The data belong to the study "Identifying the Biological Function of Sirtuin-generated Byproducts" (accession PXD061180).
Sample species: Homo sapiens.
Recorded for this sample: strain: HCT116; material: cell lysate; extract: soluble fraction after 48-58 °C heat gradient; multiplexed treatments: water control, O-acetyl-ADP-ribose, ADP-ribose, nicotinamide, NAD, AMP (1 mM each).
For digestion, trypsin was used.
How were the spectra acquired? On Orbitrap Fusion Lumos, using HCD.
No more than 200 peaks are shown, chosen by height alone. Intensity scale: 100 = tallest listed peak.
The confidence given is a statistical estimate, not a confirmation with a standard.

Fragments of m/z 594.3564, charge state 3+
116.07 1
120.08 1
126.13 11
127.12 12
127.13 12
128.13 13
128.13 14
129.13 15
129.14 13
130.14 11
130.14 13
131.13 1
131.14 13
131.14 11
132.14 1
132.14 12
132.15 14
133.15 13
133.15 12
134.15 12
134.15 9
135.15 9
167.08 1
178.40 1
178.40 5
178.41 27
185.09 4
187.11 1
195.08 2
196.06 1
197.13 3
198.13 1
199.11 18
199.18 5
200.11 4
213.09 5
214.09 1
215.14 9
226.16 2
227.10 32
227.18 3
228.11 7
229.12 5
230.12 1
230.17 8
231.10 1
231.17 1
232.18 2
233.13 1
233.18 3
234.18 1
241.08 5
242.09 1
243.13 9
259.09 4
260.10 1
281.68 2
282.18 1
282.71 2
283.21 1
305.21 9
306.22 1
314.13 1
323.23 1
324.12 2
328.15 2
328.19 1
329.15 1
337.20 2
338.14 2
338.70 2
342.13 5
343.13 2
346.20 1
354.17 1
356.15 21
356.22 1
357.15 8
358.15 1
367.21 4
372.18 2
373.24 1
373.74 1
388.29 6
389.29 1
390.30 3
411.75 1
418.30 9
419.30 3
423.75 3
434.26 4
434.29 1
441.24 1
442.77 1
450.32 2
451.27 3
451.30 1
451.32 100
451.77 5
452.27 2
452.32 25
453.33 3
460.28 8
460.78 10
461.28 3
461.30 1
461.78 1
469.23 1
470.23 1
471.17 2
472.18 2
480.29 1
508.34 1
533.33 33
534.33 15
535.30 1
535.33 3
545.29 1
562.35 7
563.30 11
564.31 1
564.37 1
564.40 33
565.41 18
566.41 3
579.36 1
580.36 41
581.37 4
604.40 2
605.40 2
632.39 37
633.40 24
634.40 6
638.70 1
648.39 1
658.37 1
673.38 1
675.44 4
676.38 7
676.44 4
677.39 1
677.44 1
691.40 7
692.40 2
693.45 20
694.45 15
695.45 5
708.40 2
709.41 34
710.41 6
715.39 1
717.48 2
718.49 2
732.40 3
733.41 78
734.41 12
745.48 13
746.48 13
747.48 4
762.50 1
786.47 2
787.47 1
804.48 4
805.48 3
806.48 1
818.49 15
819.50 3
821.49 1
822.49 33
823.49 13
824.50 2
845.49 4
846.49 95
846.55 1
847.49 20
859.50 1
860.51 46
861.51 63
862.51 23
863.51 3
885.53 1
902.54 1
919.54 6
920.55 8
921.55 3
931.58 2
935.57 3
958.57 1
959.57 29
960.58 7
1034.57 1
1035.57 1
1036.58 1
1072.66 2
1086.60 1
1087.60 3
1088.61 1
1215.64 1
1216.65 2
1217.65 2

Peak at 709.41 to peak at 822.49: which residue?
Observed 113.08, residue mass 113.08, matched to leucine or isoleucine (L/I).

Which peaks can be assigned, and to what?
{"451.32": "y1 +K[TMTpro]", "226.16": "y1++", "580.36": "y2 +E", "709.41": "y3 +E", "822.49": "y4 +L", "411.75": "y4++", "935.57": "y5 +I", "434.26": "b1 +[TMTpro]-E", "563.30": "b2 +E", "676.38": "b3 +L", "733.41": "b4 +G", "846.49": "b5 +L", "959.57": "b6 +I", "1072.66": "b7 +L", "434.29": "y1-NH3", "562.35": "y2-H2O", "281.68": "y2-H2O++", "691.40": "y3-H2O", "346.20": "y3-H2O++", "804.48": "y4-H2O", "545.29": "b2-H2O", "658.37": "b3-H2O", "715.39": "b4-H2O", "535.30": "a2", "648.39": "a3", "818.49": "a5", "931.58": "a6", "199.18": "internal-LI-CO", "215.14": "internal-EL-CO", "227.18": "internal-LI", "231.10": "internal-EE-CO", "241.08": "internal-EE-H2O", "243.13": "internal-EL", "259.09": "internal-EE", "354.17": "internal-LEE-H2O", "356.22": "internal-ILE", "372.18": "internal-LEE", "305.21": "tag ion", "126.13": "tag reporter", "127.12": "tag reporter", "127.13": "tag reporter", "128.13": "tag reporter", "128.13": "tag reporter", "129.13": "tag reporter", "129.14": "tag reporter", "130.14": "tag reporter", "130.14": "tag reporter", "131.13": "tag reporter", "131.14": "tag reporter", "131.14": "tag reporter", "132.14": "tag reporter", "132.14": "tag reporter", "132.15": "tag reporter", "133.15": "tag reporter", "133.15": "tag reporter", "134.15": "tag reporter", "134.15": "tag reporter", "135.15": "tag reporter", "242.09": "internal-EE-H2O iso1", "260.10": "internal-EE iso1", "282.18": "y2-H2O++ iso1", "306.22": "tag ion iso1", "452.32": "y1 iso1", "453.33": "y1 iso2", "564.31": "b2 iso1", "581.37": "y2 iso1", "677.39": "b3 iso1", "692.40": "y3-H2O iso1", "710.41": "y3 iso1", "734.41": "b4 iso1", "805.48": "y4-H2O iso1", "806.48": "y4-H2O iso2", "819.50": "a5 iso1", "823.49": "y4 iso1", "824.50": "y4 iso2", "847.49": "b5 iso1", "960.58": "b6 iso1"}

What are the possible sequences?
[TMTpro]-EELGLILEEK[TMTpro]
Match confidence: 99%

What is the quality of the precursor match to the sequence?
The calculated m/z equals 594.3566; accordingly, the error equals -0.3 ppm.